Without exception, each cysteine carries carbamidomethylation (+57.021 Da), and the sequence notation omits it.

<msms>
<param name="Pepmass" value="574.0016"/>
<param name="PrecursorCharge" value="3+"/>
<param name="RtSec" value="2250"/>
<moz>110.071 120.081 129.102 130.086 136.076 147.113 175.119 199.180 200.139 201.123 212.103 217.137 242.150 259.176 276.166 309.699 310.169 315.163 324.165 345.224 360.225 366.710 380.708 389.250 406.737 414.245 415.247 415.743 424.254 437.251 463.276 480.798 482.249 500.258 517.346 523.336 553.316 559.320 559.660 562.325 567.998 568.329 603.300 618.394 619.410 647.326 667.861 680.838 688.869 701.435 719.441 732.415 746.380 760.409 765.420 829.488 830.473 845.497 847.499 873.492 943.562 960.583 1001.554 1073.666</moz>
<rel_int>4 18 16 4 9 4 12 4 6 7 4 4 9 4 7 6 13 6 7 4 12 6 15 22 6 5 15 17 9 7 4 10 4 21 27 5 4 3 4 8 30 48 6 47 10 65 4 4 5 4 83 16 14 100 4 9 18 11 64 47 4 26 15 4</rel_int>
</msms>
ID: NRQTFLLQTTKLTR (99%)
Modifications: none | Intensity explained: 83% | Source protein: Metastasis-associated protein MTA2 (MTA2, O94776) | Neutral mass: 1718.983 Da
Peak labels:
120.081	imm. F
175.119	y1
242.150	internal-LQ
259.176	y4++
276.166	y2
309.699	y5++
315.163	b5-H2O++
324.165	b5++
360.225	y6++
380.708	b6++
389.250	y3
415.247	y7-H2O++
415.743	y7-NH3++
424.254	y7++
437.251	b7++
480.798	y8++
482.249	b4-H2O
500.258	b4
517.346	y4
567.998	parent-H2O+++
568.329	parent-NH3+++
618.394	y5
647.326	b5
701.435	y6-H2O
719.441	y6
732.415	a6
760.409	b6
829.488	y7-H2O
830.473	y7-NH3
845.497	a7
847.499	y7
873.492	b7
943.562	y8-NH3
960.583	y8
1001.554	b8
1073.666	y9

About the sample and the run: Organism: Homo sapiens. Cleavage enzyme: trypsin. Acquired with HCD fragmentation.